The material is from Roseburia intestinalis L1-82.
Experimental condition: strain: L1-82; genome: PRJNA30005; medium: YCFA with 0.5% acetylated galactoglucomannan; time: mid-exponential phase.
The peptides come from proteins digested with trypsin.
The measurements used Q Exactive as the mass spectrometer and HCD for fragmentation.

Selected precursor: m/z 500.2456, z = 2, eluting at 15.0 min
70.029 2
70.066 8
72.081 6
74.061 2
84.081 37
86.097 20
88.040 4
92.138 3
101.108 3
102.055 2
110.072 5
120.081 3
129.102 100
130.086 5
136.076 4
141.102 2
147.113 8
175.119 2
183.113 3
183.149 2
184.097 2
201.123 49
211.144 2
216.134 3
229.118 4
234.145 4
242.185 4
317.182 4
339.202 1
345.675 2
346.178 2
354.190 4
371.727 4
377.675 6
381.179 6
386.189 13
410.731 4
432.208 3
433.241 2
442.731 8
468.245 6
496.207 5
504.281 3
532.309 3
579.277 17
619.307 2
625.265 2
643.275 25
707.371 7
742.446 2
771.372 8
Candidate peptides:
1. DLKFDM(ox)SK | 99%
Molecular formula: C43H70N10O15S | Bonds covered: 7 of 7 | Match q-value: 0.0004 | Stretches of unproven order: none
Fragment annotation: 84.081 = imm. K-NH3, 86.097 = imm. L/I, 88.040 = a1, 101.108 = imm. K, 120.081 = imm. F, 129.102 = y1-H2O, 130.086 = y1-NH3, 147.113 = y1, 201.123 = a2, 216.134 = y2-H2O, 229.118 = b2, 234.145 = y2, 242.185 = int(LK), 317.182 = y3-CH4SO, 339.202 = b3-H2O, 354.190 = y6-CH4SO^2, 377.675 = y6-NH3^2, 381.179 = y3, 386.189 = y6^2, 410.731 = y7-CH4SO^2, 432.208 = y4-CH4SO, 442.731 = y7^2, 496.207 = y4, 504.281 = b4, 579.277 = y5-CH4SO, 619.307 = b5, 625.265 = y5-H2O, 643.275 = y5, 707.371 = y6-CH4SO, 771.372 = y6
Likely also present: EGAPLVASQK, 2+, precursor 500.28. Ions: 433.241 = y4, 468.245 = b5, 532.309 = y5, 742.446 = y7